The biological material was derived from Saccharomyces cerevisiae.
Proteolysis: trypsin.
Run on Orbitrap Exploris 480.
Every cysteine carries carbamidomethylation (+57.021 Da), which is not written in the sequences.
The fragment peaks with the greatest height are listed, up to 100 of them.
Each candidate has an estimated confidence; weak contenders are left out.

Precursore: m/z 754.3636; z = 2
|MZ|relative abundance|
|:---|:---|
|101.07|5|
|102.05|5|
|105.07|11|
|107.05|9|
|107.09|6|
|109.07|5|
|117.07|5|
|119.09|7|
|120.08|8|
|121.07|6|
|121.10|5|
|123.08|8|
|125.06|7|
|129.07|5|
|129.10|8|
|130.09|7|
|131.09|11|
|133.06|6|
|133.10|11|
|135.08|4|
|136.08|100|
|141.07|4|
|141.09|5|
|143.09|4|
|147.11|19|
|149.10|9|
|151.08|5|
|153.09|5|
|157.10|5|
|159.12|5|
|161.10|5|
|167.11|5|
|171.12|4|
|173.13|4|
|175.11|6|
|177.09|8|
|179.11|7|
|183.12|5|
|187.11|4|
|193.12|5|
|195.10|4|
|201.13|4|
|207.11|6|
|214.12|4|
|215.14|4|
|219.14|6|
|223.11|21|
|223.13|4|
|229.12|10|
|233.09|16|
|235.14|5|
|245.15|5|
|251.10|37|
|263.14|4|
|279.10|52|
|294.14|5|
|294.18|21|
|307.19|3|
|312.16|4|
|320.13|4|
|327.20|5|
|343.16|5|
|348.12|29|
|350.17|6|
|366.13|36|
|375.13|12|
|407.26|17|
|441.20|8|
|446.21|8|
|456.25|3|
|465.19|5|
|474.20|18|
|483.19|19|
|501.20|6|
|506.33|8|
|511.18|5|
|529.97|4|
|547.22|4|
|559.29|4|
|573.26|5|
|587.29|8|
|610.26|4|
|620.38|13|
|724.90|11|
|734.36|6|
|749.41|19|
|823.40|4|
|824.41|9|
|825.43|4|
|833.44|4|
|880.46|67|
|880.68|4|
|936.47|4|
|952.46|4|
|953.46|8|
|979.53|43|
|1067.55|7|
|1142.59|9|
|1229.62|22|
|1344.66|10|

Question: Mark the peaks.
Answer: 147.11 = y1, 294.18 = y2, 407.26 = y3, 506.33 = y4, 620.38 = y5, 749.41 = y6, 880.46 = y7, 979.53 = y8, 1142.59 = y9, 1229.62 = y10, 1344.66 = y11, 279.10 = b2, 366.13 = b3, 129.10 = y1-H2O, 130.09 = y1-NH3, 348.12 = b3-H2O, 511.18 = b4-H2O, 251.10 = a2, 214.12 = NV internal, 235.14 = YV-CO internal, 263.14 = YV internal, 327.20 = NVL internal, 343.16 = ENV internal, 350.17 = SYV internal, 375.13 = MEN internal, 456.25 = ENVL internal, 474.20 = VMEN internal, 102.05 = E immonium, 120.08 = F immonium, 136.08 = Y immonium

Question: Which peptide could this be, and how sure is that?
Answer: YDSYVMENVLFK
Posterior probability: 99%

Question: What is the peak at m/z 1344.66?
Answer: m/z 1344.66 represents y11, namely the last 11 residues (DSYVMENVLFK), charge 1+.

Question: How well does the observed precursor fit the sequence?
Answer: Compared with the calculated m/z (754.3605), the error amounts to +4.1 ppm.